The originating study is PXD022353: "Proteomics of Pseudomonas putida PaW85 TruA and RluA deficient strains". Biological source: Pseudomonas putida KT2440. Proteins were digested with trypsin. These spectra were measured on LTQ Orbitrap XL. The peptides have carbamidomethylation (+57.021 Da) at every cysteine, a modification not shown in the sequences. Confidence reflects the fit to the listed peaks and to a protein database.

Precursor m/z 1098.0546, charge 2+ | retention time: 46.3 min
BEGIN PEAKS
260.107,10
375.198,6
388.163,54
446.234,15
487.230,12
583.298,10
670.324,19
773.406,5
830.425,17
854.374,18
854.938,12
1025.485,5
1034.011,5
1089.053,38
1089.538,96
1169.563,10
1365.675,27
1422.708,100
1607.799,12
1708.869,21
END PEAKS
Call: VCQVTGKGPVTGNNISHANNK, very high
Molecular formula: C90H151N31O31S
Error: +1.5 ppm
Explained intensity: 95%
Protein: Large ribosomal subunit protein bL28 (rpmB, Q88C99)
Measured neutral mass: 2194.095 Da
Ion assignments: 1422.708 (y14), 1089.538 (prec-17^2), 388.163 (b3), 1089.053 (prec-18^2), 1365.675 (y13), 1708.869 (y17), 670.324 (y6), 830.425 (b8), 446.234 (y4), 1607.799 (y16), 487.230 (b4), 854.938 (y17^2), 260.107 (b2), 1169.563 (y11), 583.298 (y5), 375.198 (y3), 773.406 (b7)